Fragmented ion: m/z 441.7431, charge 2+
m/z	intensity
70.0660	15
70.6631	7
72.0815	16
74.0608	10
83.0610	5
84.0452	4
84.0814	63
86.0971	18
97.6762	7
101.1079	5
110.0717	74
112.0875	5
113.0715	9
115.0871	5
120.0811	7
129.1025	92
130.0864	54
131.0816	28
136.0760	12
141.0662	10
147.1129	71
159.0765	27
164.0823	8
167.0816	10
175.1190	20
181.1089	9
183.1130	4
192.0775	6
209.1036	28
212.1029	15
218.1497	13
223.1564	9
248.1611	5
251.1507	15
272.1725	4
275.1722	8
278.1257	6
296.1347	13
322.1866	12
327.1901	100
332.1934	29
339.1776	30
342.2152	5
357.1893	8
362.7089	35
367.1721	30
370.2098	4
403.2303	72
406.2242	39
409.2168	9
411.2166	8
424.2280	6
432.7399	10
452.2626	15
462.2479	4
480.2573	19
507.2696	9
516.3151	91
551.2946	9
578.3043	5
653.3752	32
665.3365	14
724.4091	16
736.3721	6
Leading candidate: ASAHLAGGAK
Probability: 99%
Share of listed intensity explained: 85%; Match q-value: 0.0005; Observed mass: 881.472 Da; Stretches of unproven order: none
Explained peaks: 84.0814 [imm(K-NH3)], 86.0971 [imm(L/I)], 101.1079 [imm(K)], 110.0717 [imm(H)], 129.1025 [y1-H2O], 130.0864 [y1-NH3], 131.0816 [a2], 141.0662 [b2-H2O], 147.1129 [y1], 159.0765 [b2], 181.1089 [int AH-CO], 209.1036 [int AH], 212.1029 [b3-H2O], 218.1497 [y2], 223.1564 [int HL-CO], 251.1507 [int HL], 275.1722 [y3], 278.1257 [int SAH-H2O], 296.1347 [int SAH], 322.1866 [int AHL], 327.1901 [y7++], 332.1934 [y4], 339.1776 [a4], 362.7089 [y8++], 367.1721 [b4], 403.2303 [y5], 406.2242 [y9++], 409.2168 [int SAHL], 432.7399 [parent-H2O++], 452.2626 [a5], 462.2479 [b5-H2O], 480.2573 [b5], 516.3151 [y6], 551.2946 [b6], 653.3752 [y7], 665.3365 [b8], 724.4091 [y8], 736.3721 [b9]

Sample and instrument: Proteins were cut into peptides with trypsin. Spectra were acquired by HCD fragmentation; the instrument was Q Exactive Plus.